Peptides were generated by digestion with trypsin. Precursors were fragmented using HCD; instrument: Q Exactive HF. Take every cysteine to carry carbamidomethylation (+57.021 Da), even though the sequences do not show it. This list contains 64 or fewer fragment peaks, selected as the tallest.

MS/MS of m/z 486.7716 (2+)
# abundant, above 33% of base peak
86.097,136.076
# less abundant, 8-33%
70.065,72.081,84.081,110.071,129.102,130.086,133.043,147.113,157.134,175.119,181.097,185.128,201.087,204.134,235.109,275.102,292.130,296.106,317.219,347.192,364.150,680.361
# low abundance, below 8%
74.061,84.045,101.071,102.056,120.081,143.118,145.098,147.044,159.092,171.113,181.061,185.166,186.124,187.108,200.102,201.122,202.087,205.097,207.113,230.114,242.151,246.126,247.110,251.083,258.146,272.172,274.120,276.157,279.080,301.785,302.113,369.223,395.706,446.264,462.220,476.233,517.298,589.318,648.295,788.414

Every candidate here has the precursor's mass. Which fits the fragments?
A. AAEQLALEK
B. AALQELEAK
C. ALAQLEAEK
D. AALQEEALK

The answer is ALAQLEAEK, option C. Matched b and y ions per candidate: 2 for A, 3 for B, 7 for C and 2 for D.

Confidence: 99%
Matched peaks:
147.113 → y1
276.157 → y2
347.192 → y3
476.233 → y4
589.318 → y5
788.414 → y7
185.128 → b2
129.102 → y1-H2O
130.086 → y1-NH3
258.146 → y2-H2O
680.361 → b7-NH3
157.134 → a2
84.045 → Imm-E-H2O
84.081 → Imm-K-NH3
86.097 → Imm-L/I
101.071 → Imm-Q
102.056 → Imm-E